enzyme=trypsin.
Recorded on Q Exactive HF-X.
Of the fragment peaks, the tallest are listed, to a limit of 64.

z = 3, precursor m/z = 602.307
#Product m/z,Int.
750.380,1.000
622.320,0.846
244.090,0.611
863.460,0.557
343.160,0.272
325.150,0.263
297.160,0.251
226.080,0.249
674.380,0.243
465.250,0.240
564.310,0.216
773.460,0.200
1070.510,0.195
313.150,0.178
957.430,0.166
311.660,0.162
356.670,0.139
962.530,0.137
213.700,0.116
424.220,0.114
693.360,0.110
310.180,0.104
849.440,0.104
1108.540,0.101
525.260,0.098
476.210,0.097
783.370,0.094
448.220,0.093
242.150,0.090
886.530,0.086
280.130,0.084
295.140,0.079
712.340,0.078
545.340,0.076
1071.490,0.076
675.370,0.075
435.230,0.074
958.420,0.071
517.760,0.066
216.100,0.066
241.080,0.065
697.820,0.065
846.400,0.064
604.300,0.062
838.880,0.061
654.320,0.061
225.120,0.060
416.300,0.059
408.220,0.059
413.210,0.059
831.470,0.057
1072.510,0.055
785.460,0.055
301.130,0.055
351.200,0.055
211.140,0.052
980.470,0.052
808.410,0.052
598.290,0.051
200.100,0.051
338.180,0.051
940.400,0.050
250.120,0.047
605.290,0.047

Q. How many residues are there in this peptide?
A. The peptide has 16 residues.

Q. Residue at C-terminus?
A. Lysine (K)

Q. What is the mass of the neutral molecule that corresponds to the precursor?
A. From (m/z − 1.00728) × 3 we get 1803.899 Da.

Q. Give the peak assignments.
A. 310.180 = y2 +YK, 424.220 = y3 +N, 525.260 = y4 +T, 622.320 = y5 +P, 311.660 = y5²⁺, 849.440 = y8 +GGI, 980.470 = y9 +M, 697.820 = y12²⁺ +HYN, 846.400 = y15²⁺ +PTV, 211.140 = b2 +LP, 413.210 = b7²⁺, 1070.510 = b10 +MGG, 604.300 = y5-H2O, 605.290 = y5-NH3, 693.360 = b6-H2O, 808.410 = b7-NH3, 338.180 = internal TVH, 435.230 = internal PTVH, 476.210 = internal PTNY, 598.290 = internal PTVHY

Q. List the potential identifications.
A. LPTVHYNMGGIPTNYK, almost certain

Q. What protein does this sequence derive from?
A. Succinate dehydrogenase [ubiquinone] flavoprotein subunit, mitochondrial (Sdha, Q920L2), residues 395 to 410.

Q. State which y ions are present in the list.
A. y2, y3, y4, y5, y8, y9, y12 and y15.

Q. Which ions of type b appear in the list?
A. b2, b7 and b10.